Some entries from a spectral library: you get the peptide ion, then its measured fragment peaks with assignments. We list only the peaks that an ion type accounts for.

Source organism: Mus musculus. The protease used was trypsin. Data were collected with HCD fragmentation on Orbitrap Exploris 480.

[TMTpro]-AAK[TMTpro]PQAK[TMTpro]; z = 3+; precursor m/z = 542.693
305.216 / 210 <cleaved tag>
376.253 / 196 <b_1>
440.301 / 163 <b_3^2>
447.291 / 166 <b_2>
451.323 / 297 <y_1>
504.350 / 69 <y_2-H2O>
522.360 / 332 <y_2>
552.858 / 105 <b_5^2>
590.392 / 62 <y_5^2>
625.911 / 72 <y_6^2>
650.419 / 73 <y_3>
747.474 / 999 <y_4>
Confidence: almost certain, 99%